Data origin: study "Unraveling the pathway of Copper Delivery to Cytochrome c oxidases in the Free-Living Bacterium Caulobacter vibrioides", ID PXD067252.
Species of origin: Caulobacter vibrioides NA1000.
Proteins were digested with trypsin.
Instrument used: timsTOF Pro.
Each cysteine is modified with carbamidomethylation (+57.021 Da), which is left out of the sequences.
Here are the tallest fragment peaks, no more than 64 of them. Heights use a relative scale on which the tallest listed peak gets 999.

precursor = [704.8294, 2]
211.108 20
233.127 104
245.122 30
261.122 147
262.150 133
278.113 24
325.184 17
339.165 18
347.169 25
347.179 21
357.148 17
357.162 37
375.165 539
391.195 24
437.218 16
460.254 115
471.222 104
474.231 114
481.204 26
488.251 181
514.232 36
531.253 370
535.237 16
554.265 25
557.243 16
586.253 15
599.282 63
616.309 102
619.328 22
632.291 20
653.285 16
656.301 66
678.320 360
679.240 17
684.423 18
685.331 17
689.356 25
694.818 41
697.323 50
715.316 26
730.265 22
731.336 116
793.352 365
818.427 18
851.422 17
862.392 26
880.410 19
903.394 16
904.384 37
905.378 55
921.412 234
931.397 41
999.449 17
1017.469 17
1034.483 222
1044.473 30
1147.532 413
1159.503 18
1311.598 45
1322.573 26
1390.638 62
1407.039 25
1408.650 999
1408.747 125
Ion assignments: y2 at 262.150, y4 at 474.231, y5 at 531.253, y6 at 678.320, y7 at 793.352, y8 at 921.412, y9 at 1034.483, y11 at 1311.598, y11(2+) at 656.301, b2 at 261.122, b3 at 375.165, b4 at 488.251, b5 at 616.309, b6 at 731.336, y2-NH3 at 245.122, y8-H2O at 903.394, y8-NH3 at 904.384, y9-NH3 at 1017.469, b4-NH3 at 471.222, b5-NH3 at 599.282, a2 at 233.127, a3 at 347.169, a4 at 460.254, p at 1408.650, internal-YN at 278.113, internal-YNI at 391.195
Candidate peptides:
  PYNIQDFGPDSR (high, 99%)
Modified residues: none
Error: +1.7 ppm
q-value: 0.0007
Source protein: Signal peptidase I (CCNA_01629, A0A0H3C8K1)
Species: Caulobacter vibrioides
Residues the ladder does not order: P9-D10, S11-R12